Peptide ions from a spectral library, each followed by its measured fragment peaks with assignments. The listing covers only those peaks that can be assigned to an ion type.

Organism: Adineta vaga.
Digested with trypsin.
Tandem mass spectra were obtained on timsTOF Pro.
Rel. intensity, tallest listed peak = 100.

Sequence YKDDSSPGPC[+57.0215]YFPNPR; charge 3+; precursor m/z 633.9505
255.14	11	y_2-NH3
258.09	6	int. PC[+57.0215]
324.10	5	int. C[+57.0215]Y
389.19	6	b_3-H2O
416.68	5	b_8-H2O++
446.19	6	int. KDDS
483.27	98	y_4
525.75	50	y_8++
526.25	52	y_8++ isotope
554.23	5	b_10++
602.78	78	y_10++
609.25	13	b_5
630.33	65	y_5
635.76	7	b_11++
678.27	27	b_6-H2O
696.29	55	b_6
793.33	5	b_7
793.40	100	y_6
832.34	5	b_8-H2O
850.36	64	b_8
953.42	39	y_7
1050.48	20	y_8
1107.43	6	b_10
1107.51	13	y_9
Probability: 99%

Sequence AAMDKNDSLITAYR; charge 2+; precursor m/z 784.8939
244.13	9	int. DK
274.12	5	b_3
318.11	4	int. AMD
338.18	9	y_2
358.17	4	int. DKN
375.17	10	int. MDK
389.15	24	b_4
409.22	15	y_3
446.21	3	int. AMDK
473.20	3	int. DKND
499.23	6	b_5-H2O
510.27	59	y_4
517.24	15	b_5
581.82	5	y_10-H2O++
590.82	44	y_10++
613.28	10	b_6-H2O
623.35	45	y_5
631.29	26	b_6
639.83	11	y_11-NH3++
648.33	54	y_11++
704.85	5	y_12-H2O++
705.34	11	y_12-NH3++
713.86	52	y_12++
714.36	57	y_12++ isotope
736.44	29	y_6
740.86	6	y_13-NH3++
746.31	27	b_7
749.37	27	y_13++
775.89	32	precursor-H2O++
776.38	57	precursor-NH3++
816.32	3	b_8-NH3
823.47	55	y_7
833.35	10	b_8
920.49	3	y_8-H2O
928.42	6	b_9-H2O
938.49	50	y_8
946.42	14	b_9
1035.51	6	y_9-NH3
1052.54	100	y_9
1059.51	12	b_10
1180.63	25	y_10
1231.60	3	b_12
1232.60	3	b_12 isotope
1295.66	13	y_11
1426.70	6	y_12
Probability: 99%

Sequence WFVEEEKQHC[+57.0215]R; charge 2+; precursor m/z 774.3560
306.16	18	a_2
334.16	46	b_2
335.15	14	y_2
429.21	8	y_6++
433.22	37	b_3
472.21	46	y_3
487.21	8	int. VEEE
549.24	15	y_8-H2O++
600.27	29	y_4
607.79	46	y_9++
681.32	51	y_10++
728.37	46	y_5
765.84	31	precursor-NH3++
820.35	12	b_6
857.41	49	y_6
969.44	10	y_7-NH3
986.45	39	y_7
1115.49	100	y_8
1214.56	20	y_9
Probability: 99%

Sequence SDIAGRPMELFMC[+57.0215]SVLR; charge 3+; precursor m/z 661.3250
474.31	52	y_4
479.23	25	b_9++
513.26	17	y_8++
535.77	9	b_10++
600.31	23	b_6
609.31	22	b_11++
634.31	8	y_10-H2O++
634.33	85	y_5
691.84	7	y_11++
765.38	88	y_6
798.39	65	y_13++
833.92	100	y_14++
890.46	52	y_15++
912.45	55	y_7
957.45	26	b_9
1025.53	11	y_8
1070.54	21	b_10
Probability: 99%

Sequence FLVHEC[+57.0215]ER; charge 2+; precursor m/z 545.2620
267.11	6	int. HE
350.22	3	int. LVH
357.14	5	y_5-NH3++
365.65	31	y_5++
415.19	18	y_6++
464.19	25	y_3
471.73	7	y_7++
536.26	4	precursor-H2O++
575.22	3	y_4-H2O
593.24	63	y_4
713.27	9	y_5-NH3
730.29	100	y_5
786.36	3	b_6
812.33	3	y_6-NH3
829.36	58	y_6
942.45	5	y_7
Probability: 99%